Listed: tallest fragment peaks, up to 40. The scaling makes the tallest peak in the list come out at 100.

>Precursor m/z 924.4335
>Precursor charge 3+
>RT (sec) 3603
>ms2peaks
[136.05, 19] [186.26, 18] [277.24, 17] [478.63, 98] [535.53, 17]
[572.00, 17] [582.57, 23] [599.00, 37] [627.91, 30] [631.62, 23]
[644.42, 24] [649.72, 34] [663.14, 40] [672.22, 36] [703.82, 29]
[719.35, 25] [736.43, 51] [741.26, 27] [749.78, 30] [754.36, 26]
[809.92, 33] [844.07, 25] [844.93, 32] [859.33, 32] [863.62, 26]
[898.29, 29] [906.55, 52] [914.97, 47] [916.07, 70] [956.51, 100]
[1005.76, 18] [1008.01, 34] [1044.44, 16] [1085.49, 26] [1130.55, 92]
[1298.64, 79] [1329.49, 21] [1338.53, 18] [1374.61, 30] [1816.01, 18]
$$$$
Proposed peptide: GVLDDRTDEEPAVSSDEPPVSEAQTK
Probability correct: 0.90
Competing matches: none found
Mods: none | Elemental formula: C114H183N31O49 | Intensity explained: 46% | Bonds covered: 10 of 25 | Stretches of unproven order: G1-T7, D8-E10, P11-A12, S15-D16, S21-K26
Fragment assignments: 956.51 [y9] | 478.63 [y9²⁺] | 1130.55 [b10] | 1298.64 [b12] | 663.14 [y6] | 1008.01 [y19²⁺] | 649.72 [b12²⁺] | 859.33 [y8] | 1374.61 [y13] | 1085.49 [y10] | 844.07 [b16²⁺] | 644.42 [y12²⁺] | 1816.01 [b17] | 1005.76 [b19²⁺]

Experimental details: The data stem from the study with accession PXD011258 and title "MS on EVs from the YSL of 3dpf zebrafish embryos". Organism of origin: Danio rerio. Experimental condition: material: extracellular vesicles. Protease used: trypsin. Instrument: LTQ Orbitrap, HCD. Fragment masses are of low resolution, good to about 0.5 m/z.